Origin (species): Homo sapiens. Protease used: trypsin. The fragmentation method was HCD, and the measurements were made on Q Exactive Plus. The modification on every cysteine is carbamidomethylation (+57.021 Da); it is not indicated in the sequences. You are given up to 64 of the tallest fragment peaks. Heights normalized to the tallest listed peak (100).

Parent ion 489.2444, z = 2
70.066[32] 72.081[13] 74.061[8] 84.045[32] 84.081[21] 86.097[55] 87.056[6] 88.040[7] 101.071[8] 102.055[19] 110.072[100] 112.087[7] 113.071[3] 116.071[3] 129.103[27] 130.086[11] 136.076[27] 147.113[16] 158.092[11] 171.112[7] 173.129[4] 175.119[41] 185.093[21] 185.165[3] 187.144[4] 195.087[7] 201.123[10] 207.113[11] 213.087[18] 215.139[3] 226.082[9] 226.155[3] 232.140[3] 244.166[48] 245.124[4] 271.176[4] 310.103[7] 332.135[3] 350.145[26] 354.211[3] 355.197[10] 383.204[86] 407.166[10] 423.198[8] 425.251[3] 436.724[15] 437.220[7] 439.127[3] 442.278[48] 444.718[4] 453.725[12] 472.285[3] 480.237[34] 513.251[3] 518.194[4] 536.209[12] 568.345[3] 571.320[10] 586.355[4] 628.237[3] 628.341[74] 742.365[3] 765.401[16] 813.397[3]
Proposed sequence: [Delta:H(2)C(2)]-ADHGEPIGR
Reliability: 65%
Peak annotations:
imm P	70.07
imm E-H2O	84.05
imm L/I	86.10
imm D	88.04
imm E	102.06
imm H	110.07
imm R-NH3	112.09
y1-NH3+	158.09
IG internal	171.11
y1+	175.12
a2+	185.09
HG internal	195.09
b2+	213.09
y2+	232.14
b3-H2O+	332.14
b3+	350.15
y7++	383.20
b4+	407.17
y4-NH3+	425.25
y4+	442.28
precursor-H2O++	480.24
b5-H2O+	518.19
b5+	536.21
y5+	571.32
y6+	628.34
y7+	765.40